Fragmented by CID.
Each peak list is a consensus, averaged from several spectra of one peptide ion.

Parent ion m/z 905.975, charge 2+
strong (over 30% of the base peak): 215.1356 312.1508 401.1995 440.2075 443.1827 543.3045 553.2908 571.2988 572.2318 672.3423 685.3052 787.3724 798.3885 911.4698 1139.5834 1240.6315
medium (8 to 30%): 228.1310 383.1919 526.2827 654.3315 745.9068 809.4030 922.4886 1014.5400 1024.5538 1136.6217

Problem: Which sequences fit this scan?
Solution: LSEAGITDLLILEATDH
Confidence: 99%

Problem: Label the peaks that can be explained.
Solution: 685.31 y6, 1240.63 y11, 440.21 b5-H2O, 798.39 y7, 571.30 b6, 543.30 a6, 443.18 y4, 312.15 b3-H2O, 1139.58 y10, 553.29 b6-H2O, 215.14 internal IT, 672.34 b7, 401.20 b4, 572.23 y5, 911.47 y8, 787.37 b8, 654.33 b7-H2O, 1024.55 y9, 383.19 b4-H2O

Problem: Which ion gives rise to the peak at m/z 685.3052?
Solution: Peak at m/z 685.3052, assigned y6: the last 6 residues (LEATDH), charge 1+.

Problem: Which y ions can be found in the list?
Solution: y4, y5, y6, y7, y8, y9, y10 and y11.

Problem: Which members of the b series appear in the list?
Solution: b4, b6, b7 and b8.